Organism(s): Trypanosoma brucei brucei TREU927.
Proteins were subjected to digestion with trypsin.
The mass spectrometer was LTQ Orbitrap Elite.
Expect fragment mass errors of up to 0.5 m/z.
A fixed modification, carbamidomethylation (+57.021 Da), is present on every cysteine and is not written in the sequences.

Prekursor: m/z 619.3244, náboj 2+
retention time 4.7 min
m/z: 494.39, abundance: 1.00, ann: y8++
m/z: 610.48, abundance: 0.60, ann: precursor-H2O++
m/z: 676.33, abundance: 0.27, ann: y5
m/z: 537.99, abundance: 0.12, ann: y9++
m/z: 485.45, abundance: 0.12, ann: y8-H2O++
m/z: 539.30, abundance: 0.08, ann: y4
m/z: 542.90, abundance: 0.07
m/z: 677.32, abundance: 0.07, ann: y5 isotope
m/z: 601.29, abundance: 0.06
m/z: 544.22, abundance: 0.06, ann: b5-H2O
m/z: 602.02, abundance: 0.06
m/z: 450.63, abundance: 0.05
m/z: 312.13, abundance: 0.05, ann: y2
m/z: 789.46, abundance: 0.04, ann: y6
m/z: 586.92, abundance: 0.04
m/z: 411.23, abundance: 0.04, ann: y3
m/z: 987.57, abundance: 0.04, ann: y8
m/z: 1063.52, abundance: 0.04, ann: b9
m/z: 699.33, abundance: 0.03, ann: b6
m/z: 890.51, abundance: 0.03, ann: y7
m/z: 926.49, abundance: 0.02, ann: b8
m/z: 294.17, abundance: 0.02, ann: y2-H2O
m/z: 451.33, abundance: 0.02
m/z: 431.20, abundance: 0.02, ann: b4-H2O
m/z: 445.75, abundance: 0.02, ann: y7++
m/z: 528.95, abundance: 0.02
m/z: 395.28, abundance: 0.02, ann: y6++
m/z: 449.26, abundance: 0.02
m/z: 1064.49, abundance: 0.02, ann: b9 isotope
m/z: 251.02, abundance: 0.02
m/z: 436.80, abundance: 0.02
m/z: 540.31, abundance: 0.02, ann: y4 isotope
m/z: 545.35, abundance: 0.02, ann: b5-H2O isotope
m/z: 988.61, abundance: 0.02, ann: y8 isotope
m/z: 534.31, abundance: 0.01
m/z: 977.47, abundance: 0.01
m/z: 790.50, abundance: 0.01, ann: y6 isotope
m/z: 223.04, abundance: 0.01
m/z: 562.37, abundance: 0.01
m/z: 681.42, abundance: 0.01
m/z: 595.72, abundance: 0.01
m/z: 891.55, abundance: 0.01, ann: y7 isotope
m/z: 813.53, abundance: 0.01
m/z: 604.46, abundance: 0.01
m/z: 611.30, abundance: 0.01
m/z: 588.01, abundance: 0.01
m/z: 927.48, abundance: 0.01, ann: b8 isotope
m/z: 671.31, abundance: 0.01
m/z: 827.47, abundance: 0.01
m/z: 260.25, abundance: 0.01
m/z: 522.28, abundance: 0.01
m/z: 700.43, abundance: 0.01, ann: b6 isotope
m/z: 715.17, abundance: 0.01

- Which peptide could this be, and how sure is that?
  YSPTIHQVHR 99%

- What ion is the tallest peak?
  The ion y8++ gives the peak at m/z 494.39; it corresponds to the last 8 residues (PTIHQVHR), charge 2+.

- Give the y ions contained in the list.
  y2, y3, y4, y5, y6, y7, y8 and y9.